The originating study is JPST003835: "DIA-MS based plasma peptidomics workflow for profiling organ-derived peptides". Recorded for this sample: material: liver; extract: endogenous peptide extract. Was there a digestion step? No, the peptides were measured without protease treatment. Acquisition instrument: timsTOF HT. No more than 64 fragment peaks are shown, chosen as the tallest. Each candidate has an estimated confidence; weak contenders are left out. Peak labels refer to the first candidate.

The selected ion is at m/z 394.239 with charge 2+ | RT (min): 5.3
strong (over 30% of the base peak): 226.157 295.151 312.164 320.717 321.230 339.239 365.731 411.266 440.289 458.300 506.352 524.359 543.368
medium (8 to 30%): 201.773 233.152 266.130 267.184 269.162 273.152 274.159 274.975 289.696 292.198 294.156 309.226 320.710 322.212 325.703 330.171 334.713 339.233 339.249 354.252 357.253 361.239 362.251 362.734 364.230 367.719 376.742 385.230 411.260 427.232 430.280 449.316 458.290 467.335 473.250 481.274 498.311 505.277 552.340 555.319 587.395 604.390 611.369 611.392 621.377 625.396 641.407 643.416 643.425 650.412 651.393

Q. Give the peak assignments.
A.
233.152,y2
269.162,b6-18^2+
312.164,b4-18
322.212,y6^2+
325.703,b7-18^2+
330.171,b4
334.713,b7^2+
339.239,int. PKL
354.252,int. KPK
361.239,y3
365.731,y7^2+
385.230,prec-18^2+
427.232,b5
440.289,y4-18
458.300,y4
467.335,int. KPKL
555.319,b6
625.396,y6-18
643.416,y6
650.412,b7-18
651.393,b7-17

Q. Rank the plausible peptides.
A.
* GSGKPKLT - secure, 99%

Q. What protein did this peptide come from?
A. Tricarboxylate transport protein, mitochondrial (Slc25a1, Q8JZU2), residues 16 to 23.

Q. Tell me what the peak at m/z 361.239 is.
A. The identity of the m/z 361.239 peak is y3: the last 3 residues (KLT), charge 1+.

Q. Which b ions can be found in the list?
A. b4, b5, b6 and b7.